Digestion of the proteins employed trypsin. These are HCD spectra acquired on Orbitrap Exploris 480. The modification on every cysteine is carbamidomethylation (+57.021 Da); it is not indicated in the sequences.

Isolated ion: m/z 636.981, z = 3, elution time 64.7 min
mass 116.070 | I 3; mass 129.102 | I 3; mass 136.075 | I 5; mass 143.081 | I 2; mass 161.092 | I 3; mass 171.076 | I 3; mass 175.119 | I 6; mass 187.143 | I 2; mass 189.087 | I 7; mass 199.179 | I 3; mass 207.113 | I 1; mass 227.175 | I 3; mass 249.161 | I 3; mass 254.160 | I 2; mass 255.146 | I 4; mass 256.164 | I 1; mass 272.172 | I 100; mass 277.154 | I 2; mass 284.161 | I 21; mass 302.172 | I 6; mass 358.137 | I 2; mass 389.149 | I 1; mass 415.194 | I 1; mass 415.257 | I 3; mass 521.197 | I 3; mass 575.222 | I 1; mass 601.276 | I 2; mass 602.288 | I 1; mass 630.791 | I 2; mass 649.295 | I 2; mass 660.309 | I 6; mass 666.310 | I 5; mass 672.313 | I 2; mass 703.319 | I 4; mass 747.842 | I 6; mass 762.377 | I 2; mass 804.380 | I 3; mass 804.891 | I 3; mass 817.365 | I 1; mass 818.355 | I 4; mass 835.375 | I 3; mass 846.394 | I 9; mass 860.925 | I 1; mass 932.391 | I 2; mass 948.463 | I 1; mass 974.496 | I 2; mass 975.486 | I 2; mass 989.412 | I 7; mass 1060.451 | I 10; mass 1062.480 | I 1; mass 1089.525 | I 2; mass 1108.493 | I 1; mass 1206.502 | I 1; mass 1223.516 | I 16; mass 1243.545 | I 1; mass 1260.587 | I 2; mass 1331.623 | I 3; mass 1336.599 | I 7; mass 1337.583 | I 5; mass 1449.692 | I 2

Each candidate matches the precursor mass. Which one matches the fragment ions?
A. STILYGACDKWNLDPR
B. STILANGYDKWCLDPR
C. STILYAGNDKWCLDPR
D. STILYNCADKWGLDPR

Answer: C
Tally of matched b and y ions: 11 for A, 12 for B, 17 for C and 10 for D.

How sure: 0.99
Annotation:
272.172 y2
284.161 b3-H2O
846.394 y6
189.087 b2
175.119 y1
302.172 b3
747.842 y12++
660.309 y5
666.310 y11++
136.075 immonium Y
255.146 y2-NH3
804.380 y13++
171.076 b2-H2O
161.092 a2
199.179 int IL-CO
249.161 int LY-CO
227.175 int IL
1331.623 y11
415.257 b4
1089.525 y8
1260.587 y10
974.496 y7
358.137 int AGND
277.154 int LY
630.791 y10++
254.160 y2-H2O
415.194 y6-NH3++
602.288 y9++
1243.545 y10-NH3
860.925 y14++
389.149 int CLD